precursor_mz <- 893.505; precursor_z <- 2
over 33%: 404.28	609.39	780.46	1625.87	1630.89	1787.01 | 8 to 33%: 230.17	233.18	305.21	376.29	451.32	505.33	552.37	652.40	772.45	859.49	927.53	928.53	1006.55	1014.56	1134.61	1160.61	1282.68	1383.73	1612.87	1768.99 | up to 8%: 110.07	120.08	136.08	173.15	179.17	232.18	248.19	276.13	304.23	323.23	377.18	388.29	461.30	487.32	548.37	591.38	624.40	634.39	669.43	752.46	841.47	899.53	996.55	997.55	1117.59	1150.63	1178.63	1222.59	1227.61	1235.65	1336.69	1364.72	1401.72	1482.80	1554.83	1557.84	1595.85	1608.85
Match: [TMTpro]-VTFQFSYGTK[TMTpro]
Confidence in the match: 99%
Other possibilities: none
Modifications: a TMTpro tag on the N-terminus and a TMTpro tag on K10
Formula: C72[13C]14H130N14[15N]4O22
Backbone bonds with an ion: 9 of 9
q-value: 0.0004
Protein: Sorting and assembly machinery component 50 homolog (SAMM50, A0A9F2KV54)
Protein positions: 159-168
Protein's organism: Python bivittatus
Neutral mass: 1784.995 Da
Marked peaks:
451.32  y1+
552.37  y2+
609.39  y3+
772.45  y4+
859.49  y5+
1006.55  y6+
1134.61  y7+
404.28  b1+
505.33  b2+
652.40  b3+
780.46  b4+
927.53  b5+
1014.56  b6+
591.38  y3-H2O+
841.47  y5-H2O+
1117.59  y7-NH3+
1364.72  y9-H2O+
487.32  b2-H2O+
634.39  b3-H2O+
996.55  b6-H2O+
376.29  a1+
624.40  a3+
752.46  a4+
899.53  a5+
276.13  int. FQ
377.18  int. TFQ
120.08  immonium F
136.08  immonium Y
305.21  intact tag

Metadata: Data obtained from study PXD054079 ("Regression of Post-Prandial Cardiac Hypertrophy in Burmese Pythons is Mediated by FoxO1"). Organism of origin: Python bivittatus. Recorded for this sample: material: heart ventricle tissue; mixed: pooled feeding timepoints (TMT multiplex). The proteins were cleaved with trypsin. The data come from Q Exactive HF-X. Fragment m/z values are singly charged equivalents where a charge could be assigned, and as recorded otherwise.